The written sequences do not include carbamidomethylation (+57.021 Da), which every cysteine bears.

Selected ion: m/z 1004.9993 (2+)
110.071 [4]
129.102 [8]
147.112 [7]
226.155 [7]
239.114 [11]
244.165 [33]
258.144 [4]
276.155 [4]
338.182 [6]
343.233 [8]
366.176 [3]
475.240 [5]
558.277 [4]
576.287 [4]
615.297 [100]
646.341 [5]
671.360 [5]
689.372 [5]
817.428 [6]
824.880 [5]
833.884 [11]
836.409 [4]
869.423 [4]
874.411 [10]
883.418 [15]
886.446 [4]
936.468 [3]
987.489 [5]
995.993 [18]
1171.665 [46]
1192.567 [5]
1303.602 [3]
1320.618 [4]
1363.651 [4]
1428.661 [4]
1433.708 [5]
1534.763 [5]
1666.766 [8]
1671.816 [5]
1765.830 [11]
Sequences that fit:
1. HTVHTIQTSKDDTSDVPK (confidence 99%)
Mods: none
Molecular formula: C84H137N25O32
Theoretical neutral mass: 2007.9861 Da
Share of listed intensity explained: 57%
Backbone bonds with an ion: 11 of 17
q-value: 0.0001
Species: Homo sapiens
Measured neutral mass: 2007.984 Da
Stretches of unproven order: T8-D12, T13-D15
What each peak is: immonium H (110.071), y(1)-18 (129.102), y(1) (147.112), y(2)-18 (226.155), b(2) (239.114), y(2) (244.165), b(3) (338.182), y(3) (343.233), b(4) (475.240), b(5)-18 (558.277), b(5) (576.287), y(6) (646.341), b(6)-18 (671.360), b(6) (689.372), b(7) (817.428), b(15)-18(2+) (824.880), b(15)(2+) (833.884), y(15)(2+) (836.409), b(16)-18(2+) (874.411), b(16)(2+) (883.418), y(17)(2+) (936.468), precursor-18(2+) (995.993), y(11) (1192.567), y(12)-17 (1303.602), y(12) (1320.618), b(12) (1363.651), y(13) (1433.708), y(14) (1534.763), b(15) (1666.766), y(15) (1671.816), b(16) (1765.830)

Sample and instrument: Biological source: Homo sapiens. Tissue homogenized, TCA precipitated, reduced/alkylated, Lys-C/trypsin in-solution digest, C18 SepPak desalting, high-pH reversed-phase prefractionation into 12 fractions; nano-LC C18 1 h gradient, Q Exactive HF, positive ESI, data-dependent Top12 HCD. The sample: material: right atrium biopsy; clinical group: mitral valve regurgitation; fraction: 4. The digesting enzyme was trypsin. Note that fragmentation was by HCD.